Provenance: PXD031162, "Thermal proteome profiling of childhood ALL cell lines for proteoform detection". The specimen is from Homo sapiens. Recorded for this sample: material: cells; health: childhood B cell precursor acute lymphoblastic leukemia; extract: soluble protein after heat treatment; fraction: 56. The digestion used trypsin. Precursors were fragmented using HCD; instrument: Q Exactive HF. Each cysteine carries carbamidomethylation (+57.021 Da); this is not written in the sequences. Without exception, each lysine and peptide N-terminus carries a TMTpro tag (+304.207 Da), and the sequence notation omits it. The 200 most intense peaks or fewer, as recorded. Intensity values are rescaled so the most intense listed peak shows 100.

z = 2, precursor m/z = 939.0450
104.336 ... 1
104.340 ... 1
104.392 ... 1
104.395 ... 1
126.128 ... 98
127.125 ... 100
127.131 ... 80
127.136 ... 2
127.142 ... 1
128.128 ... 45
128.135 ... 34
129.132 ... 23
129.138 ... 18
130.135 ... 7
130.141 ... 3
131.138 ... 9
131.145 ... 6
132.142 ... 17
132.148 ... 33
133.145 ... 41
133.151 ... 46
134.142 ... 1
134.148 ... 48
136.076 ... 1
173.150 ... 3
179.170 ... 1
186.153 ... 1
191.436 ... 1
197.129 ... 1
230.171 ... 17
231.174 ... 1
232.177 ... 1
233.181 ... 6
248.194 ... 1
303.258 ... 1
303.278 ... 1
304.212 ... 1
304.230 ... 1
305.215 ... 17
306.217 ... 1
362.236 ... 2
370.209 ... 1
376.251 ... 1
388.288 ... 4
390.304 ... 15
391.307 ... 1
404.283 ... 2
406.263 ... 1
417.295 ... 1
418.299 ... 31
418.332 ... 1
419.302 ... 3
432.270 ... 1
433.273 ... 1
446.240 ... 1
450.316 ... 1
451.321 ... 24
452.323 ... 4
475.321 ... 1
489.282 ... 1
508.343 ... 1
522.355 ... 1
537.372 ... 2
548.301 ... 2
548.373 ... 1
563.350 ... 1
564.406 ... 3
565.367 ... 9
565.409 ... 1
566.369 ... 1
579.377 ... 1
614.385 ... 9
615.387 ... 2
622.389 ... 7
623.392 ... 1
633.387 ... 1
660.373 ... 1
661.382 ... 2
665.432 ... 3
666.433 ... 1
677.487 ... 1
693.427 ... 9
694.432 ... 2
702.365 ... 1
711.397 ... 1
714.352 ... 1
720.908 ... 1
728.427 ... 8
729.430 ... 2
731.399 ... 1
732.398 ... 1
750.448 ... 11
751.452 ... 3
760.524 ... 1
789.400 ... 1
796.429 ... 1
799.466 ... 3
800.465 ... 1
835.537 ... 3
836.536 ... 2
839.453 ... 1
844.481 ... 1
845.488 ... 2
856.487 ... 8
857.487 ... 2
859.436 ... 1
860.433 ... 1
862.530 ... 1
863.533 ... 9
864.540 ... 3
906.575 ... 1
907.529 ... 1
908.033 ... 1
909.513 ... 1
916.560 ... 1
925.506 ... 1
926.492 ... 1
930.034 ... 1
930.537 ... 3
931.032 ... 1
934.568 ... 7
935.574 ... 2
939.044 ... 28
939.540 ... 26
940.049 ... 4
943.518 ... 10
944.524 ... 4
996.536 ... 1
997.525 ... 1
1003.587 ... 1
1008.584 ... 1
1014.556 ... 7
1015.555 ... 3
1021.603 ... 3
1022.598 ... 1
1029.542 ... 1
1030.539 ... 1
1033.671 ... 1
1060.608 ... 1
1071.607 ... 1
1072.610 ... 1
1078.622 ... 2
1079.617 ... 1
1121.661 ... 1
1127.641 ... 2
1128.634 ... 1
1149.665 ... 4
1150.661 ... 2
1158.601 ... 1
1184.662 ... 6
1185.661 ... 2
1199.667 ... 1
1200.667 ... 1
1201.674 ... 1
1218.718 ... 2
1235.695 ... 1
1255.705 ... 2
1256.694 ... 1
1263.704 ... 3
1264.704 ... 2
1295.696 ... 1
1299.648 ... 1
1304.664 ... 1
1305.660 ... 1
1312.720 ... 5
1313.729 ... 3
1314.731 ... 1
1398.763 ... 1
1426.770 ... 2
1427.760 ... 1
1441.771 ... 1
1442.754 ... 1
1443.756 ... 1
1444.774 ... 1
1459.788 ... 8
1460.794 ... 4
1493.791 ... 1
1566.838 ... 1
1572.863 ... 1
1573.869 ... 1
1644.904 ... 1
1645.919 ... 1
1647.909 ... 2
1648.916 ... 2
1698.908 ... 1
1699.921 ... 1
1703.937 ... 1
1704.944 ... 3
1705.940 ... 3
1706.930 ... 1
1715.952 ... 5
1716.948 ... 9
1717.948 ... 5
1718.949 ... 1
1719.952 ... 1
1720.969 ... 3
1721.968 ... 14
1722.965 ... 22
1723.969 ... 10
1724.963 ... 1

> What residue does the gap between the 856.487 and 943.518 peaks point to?
Gap of 87.031 observed, consistent with residue mass 87.032 for serine (S).

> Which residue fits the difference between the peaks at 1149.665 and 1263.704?
The interval measures 114.039 and matches asparagine (N), residue mass 114.043.

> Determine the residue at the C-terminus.
That is lysine (K).

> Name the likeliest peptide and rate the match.
IFGAGLASGANYK
ID confidence: 99%

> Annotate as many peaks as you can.
y1 +K: 451.32
y2 +Y: 614.39
y3 +N: 728.43
y4 +A: 799.47
y5 +G: 856.49
y6 +S: 943.52
y7 +A: 1014.56
y8 +L: 1127.64
y9 +G: 1184.66
y10 +A: 1255.71
y11 +G: 1312.72
y12 +F: 1459.79
b1 +I: 418.30
b2 +F: 565.37
b3 +G: 622.39
b4 +A: 693.43
b5 +G: 750.45
b6 +L: 863.53
b7 +A: 934.57
b8 +S: 1021.60
b9 +G: 1078.62
b10 +A: 1149.67
b11 +N: 1263.70
b12 +Y: 1426.77
y3-NH3: 711.40
y5-NH3: 839.45
y6-H2O: 925.51
y6-NH3: 926.49
y7-H2O: 996.54
y7-NH3: 997.53
y11-NH3: 1295.70
y12-H2O: 1441.77
y12-NH3: 1442.75
b7-H2O: 916.56
b8-H2O: 1003.59
b9-H2O: 1060.61
a1: 390.30
a2: 537.37
a4: 665.43
a6: 835.54
a7: 906.58
a10: 1121.66
p-H2O++: 930.03
p-NH3++: 930.54
p++: 939.04
Y immonium: 136.08
cleaved tag: 305.22
tag reporter: 126.13
tag reporter: 127.13
tag reporter: 127.13
tag reporter: 127.14
tag reporter: 128.13
tag reporter: 128.14
tag reporter: 129.13
tag reporter: 129.14
tag reporter: 130.14
tag reporter: 130.14
tag reporter: 131.14
tag reporter: 131.15
tag reporter: 132.14
tag reporter: 132.15
tag reporter: 133.15
tag reporter: 133.15
tag reporter: 134.14
tag reporter: 134.15
cleaved tag isotope: 306.22
a1 isotope: 391.31
b1 isotope: 419.30
y1 isotope: 452.32
b2 isotope: 566.37
y2 isotope: 615.39
b3 isotope: 623.39
a4 isotope: 666.43
b4 isotope: 694.43
y3 isotope: 729.43
b5 isotope: 751.45
y4 isotope: 800.47
a6 isotope: 836.54
y5 isotope: 857.49
b6 isotope: 864.54
p-NH3++ isotope: 931.03
b7 isotope: 935.57
p++ isotope: 939.54
p++ 2nd isotope: 940.05
y6 isotope: 944.52
y7 isotope: 1015.56
b8 isotope: 1022.60
b9 isotope: 1079.62
y8 isotope: 1128.63
b10 isotope: 1150.66
y9 isotope: 1185.66
b11 isotope: 1264.70
y11 isotope: 1313.73
y11 2nd isotope: 1314.73
y12-NH3 isotope: 1443.76
y12 isotope: 1460.79

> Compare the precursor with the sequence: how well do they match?
The calculated m/z equals 939.0425; accordingly, the error equals +2.7 ppm.

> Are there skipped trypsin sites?
The peptide contains none.

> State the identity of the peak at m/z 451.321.
m/z 451.321 corresponds to y1, i.e. the last residue (K), charge 1+.

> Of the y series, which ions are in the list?
y1, y2, y3, y4, y5, y6, y7, y8, y9, y10, y11 and y12.